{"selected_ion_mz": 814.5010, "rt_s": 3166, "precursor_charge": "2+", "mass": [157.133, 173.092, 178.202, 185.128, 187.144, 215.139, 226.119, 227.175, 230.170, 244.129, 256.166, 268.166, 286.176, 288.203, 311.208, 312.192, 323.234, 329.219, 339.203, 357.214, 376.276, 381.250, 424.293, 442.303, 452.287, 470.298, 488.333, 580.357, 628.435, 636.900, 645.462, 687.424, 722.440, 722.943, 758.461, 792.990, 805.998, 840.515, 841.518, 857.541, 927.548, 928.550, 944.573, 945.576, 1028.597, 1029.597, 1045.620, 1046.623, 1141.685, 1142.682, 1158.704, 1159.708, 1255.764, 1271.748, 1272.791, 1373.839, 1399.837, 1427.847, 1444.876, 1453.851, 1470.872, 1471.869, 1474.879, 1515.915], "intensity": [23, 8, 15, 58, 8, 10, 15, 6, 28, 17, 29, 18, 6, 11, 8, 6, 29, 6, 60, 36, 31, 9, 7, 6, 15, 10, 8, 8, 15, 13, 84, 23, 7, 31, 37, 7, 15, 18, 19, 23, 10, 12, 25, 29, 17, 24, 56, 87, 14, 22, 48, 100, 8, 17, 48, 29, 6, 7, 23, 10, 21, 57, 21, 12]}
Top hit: IAATILTSPDLRK[TMT6plex] (prob. 0.99)
Molecular formula: C70[13C]4H131N18[15N]O21 | Theoretical neutral mass: 1626.9871 Da | Cleavages seen: 9 of 12 | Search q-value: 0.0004 | From protein: Aspartate aminotransferase, mitochondrial (Got2, P05202) | Position in protein: 326-338 | Taxon: Mus musculus | Order taken from the database: I1-A2, P9-D10, L11-R12
Fragment assignments: 157.133 [a2] | 185.128 [b2] | 226.119 [internal AAT-H2O] | 230.170 [tag ion] | 244.129 [internal AAT] | 256.166 [b3] | 268.166 [internal ATI-H2O] | 286.176 [internal ATI] | 329.219 [a4] | 339.203 [b4-H2O] | 357.214 [b4] | 376.276 [y1] | 442.303 [a5] | 452.287 [b5-H2O] | 470.298 [b5] | 628.435 [y3-NH3] | 645.462 [y3] | 722.440 [y11^2] | 840.515 [y5-NH3] | 841.518 [y5-NH3 M+1] | 857.541 [y5] | 927.548 [y6-NH3] | 944.573 [y6] | 945.576 [y6 M+1] | 1028.597 [y7-NH3] | 1045.620 [y7] | 1141.685 [y8-NH3] | 1158.704 [y8]

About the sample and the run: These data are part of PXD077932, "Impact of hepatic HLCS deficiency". Taxonomy: Mus musculus. Study of how liver-specific loss of the biotin ligase Hlcs, which removes all biotin-dependent carboxylation, changes the liver proteome. Livers of 24 h fasted Hlcs floxed mice injected with eGFP (control) or iCre virus were pooled in one TMT 10-plex set and fractionated into 24 fractions. The sample: run type: fraction series; material: liver; genotype: Hlcs floxed; time: 24 h fasted; tmt mix: eGFP-injected control and iCre-injected Hlcs liver knockout; fraction: 7. The peptides come from proteins digested with trypsin. MS instrument: Orbitrap Fusion Lumos | fragmentation: HCD.